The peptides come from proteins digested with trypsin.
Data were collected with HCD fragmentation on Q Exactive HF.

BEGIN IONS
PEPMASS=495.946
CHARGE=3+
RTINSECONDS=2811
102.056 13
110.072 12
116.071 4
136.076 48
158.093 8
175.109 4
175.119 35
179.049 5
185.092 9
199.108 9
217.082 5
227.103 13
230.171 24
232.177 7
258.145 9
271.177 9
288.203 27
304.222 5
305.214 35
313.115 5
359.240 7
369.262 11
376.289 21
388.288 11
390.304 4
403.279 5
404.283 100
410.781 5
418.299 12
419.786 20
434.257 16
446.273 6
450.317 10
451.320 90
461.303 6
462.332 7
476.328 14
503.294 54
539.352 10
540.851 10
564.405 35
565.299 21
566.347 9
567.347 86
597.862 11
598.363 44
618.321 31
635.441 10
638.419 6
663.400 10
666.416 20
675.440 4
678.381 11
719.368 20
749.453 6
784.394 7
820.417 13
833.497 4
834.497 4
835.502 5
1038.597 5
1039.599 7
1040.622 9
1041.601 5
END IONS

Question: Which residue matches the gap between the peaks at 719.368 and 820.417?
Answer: Observed difference: 101.049. Matching residue: threonine (T). Residue mass: 101.048.

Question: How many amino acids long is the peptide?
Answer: It has 11 residues.

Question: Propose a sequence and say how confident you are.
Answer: (tmtpro)-VYVTTDGSAIR, near certain, 99%

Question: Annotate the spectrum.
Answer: 136.076 is immonium Y, 158.093 is y1-NH3, 175.119 is y1, 217.082 is int(TD), 271.177 is y2-NH3, 288.203 is y2, 305.214 is intact tag, 359.240 is y3, 376.289 is a1, 404.283 is b1, 446.273 is y4, 503.294 is y5, 539.352 is a2, 567.347 is b2, 618.321 is y6, 638.419 is a3, 666.416 is b3, 719.368 is y7, 749.453 is b4-H2O, 820.417 is y8

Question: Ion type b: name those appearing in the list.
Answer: b1, b2 and b3.

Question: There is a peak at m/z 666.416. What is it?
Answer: What appears at m/z 666.416 is b3, namely the first 3 residues (VYV), charge 1+.

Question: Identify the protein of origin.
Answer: Jacalin-related lectin 11 (JAL11, Q5XF82), residues 173 to 183 (other genes whose proteins hold it: 3).

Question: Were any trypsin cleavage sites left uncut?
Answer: Zero.